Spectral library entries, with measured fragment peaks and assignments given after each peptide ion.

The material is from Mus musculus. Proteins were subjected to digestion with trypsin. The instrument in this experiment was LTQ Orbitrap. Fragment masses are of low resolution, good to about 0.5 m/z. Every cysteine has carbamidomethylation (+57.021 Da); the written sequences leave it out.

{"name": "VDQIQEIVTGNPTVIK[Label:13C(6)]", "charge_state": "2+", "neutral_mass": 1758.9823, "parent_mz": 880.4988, "peak_mz": [464.4, 563.4, 581.5, 591.5, 677.7, 695.3, 696.6, 705.4, 733.7, 734.5, 818.4, 826.4, 834.8, 835.6, 836.8, 837.6, 861.8, 862.7, 863.7, 871.3, 925.4, 934.6, 941.4, 942.5, 1008.5, 1026.6, 1047.6, 1054.6, 1055.7, 1065.7, 1083.6, 1153.5, 1176.9, 1194.6, 1197.5, 1295.7, 1296.7, 1395.7, 1494.6, 1607.7], "y": [318, 694, 191, 250, 449, 484, 364, 509, 296, 940, 262, 780, 224, 1000, 434, 545, 255, 667, 667, 336, 803, 906, 857, 288, 496, 445, 356, 742, 391, 280, 305, 186, 191, 252, 664, 328, 319, 194, 609, 436], "assignment": ["", "y5+", "", "", "", "b6-H2O+", "", "", "", "y7+", "y8-NH3+", "b7+", "", "y8+", "", "", "", "", "", "precursor-H2O++", "b8+", "y9+", "", "", "b9-H2O+", "b9+", "y10+", "", "", "b10-H2O+", "b10+", "", "y11+", "", "b11+", "", "", "b13+", "b14+", "b15+"]}
How sure: secure, 99%